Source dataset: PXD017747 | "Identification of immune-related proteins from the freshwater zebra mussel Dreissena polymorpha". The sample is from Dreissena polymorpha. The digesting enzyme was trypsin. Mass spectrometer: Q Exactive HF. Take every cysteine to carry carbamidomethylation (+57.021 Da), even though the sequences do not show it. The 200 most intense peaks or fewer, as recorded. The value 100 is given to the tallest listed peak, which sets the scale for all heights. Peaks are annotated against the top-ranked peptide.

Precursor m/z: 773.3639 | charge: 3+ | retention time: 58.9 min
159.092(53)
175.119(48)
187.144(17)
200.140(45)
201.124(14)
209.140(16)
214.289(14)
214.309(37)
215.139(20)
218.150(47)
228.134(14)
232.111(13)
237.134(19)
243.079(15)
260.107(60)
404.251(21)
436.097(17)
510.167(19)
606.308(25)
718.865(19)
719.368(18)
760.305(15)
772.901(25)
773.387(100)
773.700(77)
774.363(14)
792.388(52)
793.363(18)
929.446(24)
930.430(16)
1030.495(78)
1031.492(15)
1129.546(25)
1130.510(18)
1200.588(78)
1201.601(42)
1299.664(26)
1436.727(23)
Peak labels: 159.092 [Imm-W], 200.140 [y2-H2O], 201.124 [y2-NH3], 209.140 [internal HV-CO], 218.150 [y2], 232.111 [a2], 237.134 [internal HV], 260.107 [b2], 404.251 [y4], 436.097 [internal CCD], 510.167 [internal CDYA], 606.308 [y6], 718.865 [y13++], 719.368 [y13++ M+1], 792.388 [y7], 929.446 [y8], 1030.495 [y9], 1031.492 [y9 M+1], 1200.588 [y11], 1201.601 [y11 M+1], 1299.664 [y12], 1436.727 [y13]
Top candidate: VCCDYALHVAVTHWSDSVAK (0.99)
Monoisotopic mass: 2317.0620 Da; Error: +3.4 ppm; Cleavages seen: 10 of 19; From protein: dihydropyrimidinase (DPMN_006551, A0A9D4MVN4); Protein positions: 121-140; Order not shown by the fragments: V1-C2, C3-L7, A10-V11, S15-D16, S17-V18, A19-K20